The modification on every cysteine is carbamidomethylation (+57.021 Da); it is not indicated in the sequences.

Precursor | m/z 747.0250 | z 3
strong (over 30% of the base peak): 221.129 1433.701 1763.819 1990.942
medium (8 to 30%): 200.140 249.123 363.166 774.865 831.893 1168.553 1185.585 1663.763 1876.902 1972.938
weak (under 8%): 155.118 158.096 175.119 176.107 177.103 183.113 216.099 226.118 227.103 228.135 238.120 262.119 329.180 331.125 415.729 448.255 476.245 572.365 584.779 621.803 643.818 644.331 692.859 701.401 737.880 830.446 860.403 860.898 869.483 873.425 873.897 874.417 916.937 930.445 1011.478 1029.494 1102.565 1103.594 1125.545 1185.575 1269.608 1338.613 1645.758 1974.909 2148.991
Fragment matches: 175.119: y1, 572.365: y4, 701.401: y5, 830.446: y6, 415.729: y6 2+, 1185.585: y9, 643.818: y10 2+, 1433.701: y11, 774.865: y12 2+, 831.893: y13 2+, 1763.819: y14, 1876.902: y15, 1990.942: y16, 249.123: b2, 363.166: b3, 476.245: b4, 1168.553: y9-NH3, 584.779: y9-NH3 2+, 1269.608: y10-NH3, 1645.758: y13-NH3, 873.897: y14-NH3 2+, 930.445: y15-NH3 2+, 1972.938: y16-H2O, 221.129: a2, 448.255: a4, 200.140: int(NI-CO), 216.099: int(TN), 227.103: int(PE), 228.135: int(NI), 262.119: int(FN), 329.180: int(NIT), 331.125: int(TND)
Suggested sequence: TFNITNDFTPEEEEQIRR (firm)
Mass error: -0.9 ppm
Bonds covered: 12 of 17
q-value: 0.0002
From protein: E3 ubiquitin ligase complex SCF subunit (BJF96_g1780, A0A2J8FKD4)
Position in protein: 144-161
Order not fixed by the main ion series: T1-F2, P10-E12, Q15-R17

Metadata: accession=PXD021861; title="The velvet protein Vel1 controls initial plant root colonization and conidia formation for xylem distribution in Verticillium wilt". Source organism: Verticillium dahliae JR2. Experimental condition: strain: JR2; material: mycelium; medium: potato dextrose medium; time: 72 h growth; extract: GFP-Trap affinity pull-down. Proteolysis: trypsin. Measured on Q Exactive HF. Processing: isotope clusters collapsed and converted to charge 1; other peaks left as measured.